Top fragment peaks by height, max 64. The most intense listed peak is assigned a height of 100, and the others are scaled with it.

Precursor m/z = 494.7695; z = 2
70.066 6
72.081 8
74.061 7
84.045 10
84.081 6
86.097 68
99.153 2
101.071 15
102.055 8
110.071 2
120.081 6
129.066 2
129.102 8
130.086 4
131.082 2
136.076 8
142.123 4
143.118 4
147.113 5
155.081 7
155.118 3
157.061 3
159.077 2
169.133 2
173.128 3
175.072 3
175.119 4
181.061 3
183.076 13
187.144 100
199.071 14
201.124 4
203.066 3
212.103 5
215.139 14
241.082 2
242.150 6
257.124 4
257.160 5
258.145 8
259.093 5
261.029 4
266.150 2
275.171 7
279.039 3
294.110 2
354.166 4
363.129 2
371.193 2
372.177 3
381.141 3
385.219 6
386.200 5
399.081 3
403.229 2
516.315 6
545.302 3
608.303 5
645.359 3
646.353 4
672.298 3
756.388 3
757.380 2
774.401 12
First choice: TIEELQQK
Confidence: firm
Mass error: +0.8 ppm; Explained intensity: 69%; Neutral mass: 987.524 Da
Ions assigned: {"a1": 74.061, "immonium E-H2O": 84.045, "immonium K-NH3": 84.081, "immonium L/I": 86.097, "immonium Q": 101.071, "immonium E": 102.055, "y1-H2O": 129.102, "y1-NH3": 130.086, "y1": 147.113, "a2": 187.144, "b2": 215.139, "internal EE-H2O": 241.082, "internal LQ": 242.150, "internal QQ": 257.124, "y2-H2O": 257.160, "y2-NH3": 258.145, "internal EE": 259.093, "y2": 275.171, "internal IEE-H2O": 354.166, "internal ELQ": 371.193, "internal IEE": 372.177, "y3-H2O": 385.219, "y3-NH3": 386.200, "y3": 403.229, "y4": 516.315, "y5": 645.359, "y6-H2O": 756.388, "y6-NH3": 757.380, "y6": 774.401}

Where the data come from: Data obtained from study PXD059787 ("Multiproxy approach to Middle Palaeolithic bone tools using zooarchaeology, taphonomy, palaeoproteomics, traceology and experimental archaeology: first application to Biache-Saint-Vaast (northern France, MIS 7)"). Proteins were cut into peptides with trypsin. The technique used to fragment the peptides was HCD.